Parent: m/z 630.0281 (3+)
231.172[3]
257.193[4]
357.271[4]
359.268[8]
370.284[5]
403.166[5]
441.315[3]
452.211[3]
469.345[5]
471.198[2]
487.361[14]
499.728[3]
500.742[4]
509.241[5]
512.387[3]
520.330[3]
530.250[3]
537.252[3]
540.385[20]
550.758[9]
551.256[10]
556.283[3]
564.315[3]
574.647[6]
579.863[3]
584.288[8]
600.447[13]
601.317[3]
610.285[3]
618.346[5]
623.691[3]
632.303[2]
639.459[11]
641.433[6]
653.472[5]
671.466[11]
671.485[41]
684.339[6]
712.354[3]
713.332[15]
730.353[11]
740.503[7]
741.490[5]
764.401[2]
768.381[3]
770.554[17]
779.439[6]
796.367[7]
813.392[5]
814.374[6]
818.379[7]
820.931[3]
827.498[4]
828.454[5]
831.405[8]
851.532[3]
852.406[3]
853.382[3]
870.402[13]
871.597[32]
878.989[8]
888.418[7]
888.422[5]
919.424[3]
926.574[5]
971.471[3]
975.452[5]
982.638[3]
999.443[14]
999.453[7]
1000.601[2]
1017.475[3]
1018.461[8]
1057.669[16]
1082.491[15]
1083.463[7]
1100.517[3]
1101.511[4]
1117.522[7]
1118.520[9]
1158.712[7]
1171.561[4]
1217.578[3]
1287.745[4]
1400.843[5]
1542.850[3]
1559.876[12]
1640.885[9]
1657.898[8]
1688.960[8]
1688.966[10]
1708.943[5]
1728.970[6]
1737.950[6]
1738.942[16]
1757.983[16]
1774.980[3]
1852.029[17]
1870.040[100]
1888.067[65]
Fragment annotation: 231.172 (y2), 359.268 (y3), 370.284 (internal IKK), 403.166 (internal C(+57.02)LE), 471.198 (b4-NH3), 487.361 (y4), 509.241 (b9++), 520.330 (y10-H2O++), 550.758 (b10-H2O++), 551.256 (b10-NH3++), 579.863 (y11++), 584.288 (b5-NH3), 600.447 (y5), 601.317 (b5), 671.485 (y6), 712.354 (b6-H2O), 713.332 (b6-NH3), 730.353 (b6), 770.554 (y7), 813.392 (b7-H2O), 814.374 (b7-NH3), 820.931 (b15-NH3++), 831.405 (b7), 871.597 (y8), 878.989 (b16++), 888.422 (b8), 982.638 (y9-H2O), 999.453 (b9-H2O), 1017.475 (b9), 1057.669 (y10), 1100.517 (b10-H2O), 1118.520 (b10), 1158.712 (y11), 1217.578 (b11), 1287.745 (y12), 1400.843 (y13), 1542.850 (y14-H2O), 1640.885 (b15-NH3), 1657.898 (b15), 1688.960 (y15), 1738.942 (b16-H2O), 1888.067 (precursor)
Likeliest peptide: QAKC(+57.02)LETGETVAIKKVL, probability 0.99
PTMs: carbamidomethylation on C4; Intensity explained: 48%; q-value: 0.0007; Measured neutral mass: 1887.062 Da

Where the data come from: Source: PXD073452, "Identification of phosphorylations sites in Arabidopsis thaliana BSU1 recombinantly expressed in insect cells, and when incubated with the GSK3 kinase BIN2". Taxon: Arabidopsis thaliana. The study maps in vitro phosphorylation sites of the Arabidopsis phosphatase BSU1 (Kelch domain, phosphatase domain and full-length protein) expressed in baculovirus-infected insect cells. The proteins were analysed alone (control) or after incubation with the GSK3 kinase BIN2 expressed in E. coli, with ATP and MgCl2. The protein sample was treated with chymotrypsin for digestion.